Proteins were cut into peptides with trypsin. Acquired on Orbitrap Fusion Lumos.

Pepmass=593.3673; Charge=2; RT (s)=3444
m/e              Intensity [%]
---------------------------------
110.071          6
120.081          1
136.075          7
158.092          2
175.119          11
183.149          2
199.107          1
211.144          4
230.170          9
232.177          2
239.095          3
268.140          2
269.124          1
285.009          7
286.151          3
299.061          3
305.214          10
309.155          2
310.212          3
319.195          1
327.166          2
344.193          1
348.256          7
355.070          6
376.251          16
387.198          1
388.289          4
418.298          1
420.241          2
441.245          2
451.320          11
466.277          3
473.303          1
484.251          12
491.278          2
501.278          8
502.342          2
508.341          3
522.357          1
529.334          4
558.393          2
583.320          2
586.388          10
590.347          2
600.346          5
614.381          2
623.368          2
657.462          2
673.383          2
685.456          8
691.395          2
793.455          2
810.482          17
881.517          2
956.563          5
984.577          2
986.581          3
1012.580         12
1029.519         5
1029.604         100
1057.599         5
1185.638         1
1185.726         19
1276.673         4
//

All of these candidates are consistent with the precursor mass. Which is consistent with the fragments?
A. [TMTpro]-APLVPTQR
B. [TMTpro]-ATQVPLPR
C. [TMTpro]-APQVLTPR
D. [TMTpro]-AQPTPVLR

Option A: [TMTpro]-APLVPTQR. Matched b and y ions stand at 8 for A, 3 for B, 4 for C and 3 for D.

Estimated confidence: 98%
Peak identities:
m/z 158.092: y1-NH3
m/z 175.119: y1
m/z 286.151: y2-NH3
m/z 305.214: cleaved tag
m/z 309.155: int(PTQ-H2O)
m/z 310.212: int(PLV)
m/z 327.166: int(PTQ)
m/z 348.256: a1
m/z 376.251: b1
m/z 387.198: y3-NH3
m/z 473.303: b2
m/z 484.251: y4-NH3
m/z 501.278: y4
m/z 558.393: a3
m/z 583.320: y5-NH3
m/z 586.388: b3
m/z 600.346: y5
m/z 657.462: a4
m/z 685.456: b4
m/z 793.455: y7-NH3
m/z 810.482: y7
m/z 1185.726: p